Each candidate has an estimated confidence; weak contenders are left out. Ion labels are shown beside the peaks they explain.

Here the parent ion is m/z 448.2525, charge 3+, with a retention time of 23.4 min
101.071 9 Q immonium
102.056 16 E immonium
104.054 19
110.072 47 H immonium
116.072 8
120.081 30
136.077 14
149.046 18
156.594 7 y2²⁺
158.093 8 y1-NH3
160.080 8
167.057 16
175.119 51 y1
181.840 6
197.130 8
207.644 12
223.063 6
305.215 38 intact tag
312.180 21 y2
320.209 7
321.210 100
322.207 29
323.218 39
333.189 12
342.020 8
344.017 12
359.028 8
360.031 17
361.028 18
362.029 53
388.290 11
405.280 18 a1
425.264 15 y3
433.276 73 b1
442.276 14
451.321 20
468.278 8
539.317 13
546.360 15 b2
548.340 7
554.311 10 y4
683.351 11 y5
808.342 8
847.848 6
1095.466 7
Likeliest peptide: [TMTpro]-QLNEELHR (prob. 99%)
Calculated monoisotopic mass: 1341.7326 Da; Precursor mass error: +2.3 ppm; Intensity explained: 38%; Bonds covered: 7 of 7; Precursor neutral mass: 1341.736 Da; Stretches of unproven order: none

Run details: The origin of the sample is Mus musculus. Conditions of this sample: material: medial prefrontal cortex. Digestion enzyme: trypsin. Data were collected on Orbitrap Fusion Lumos.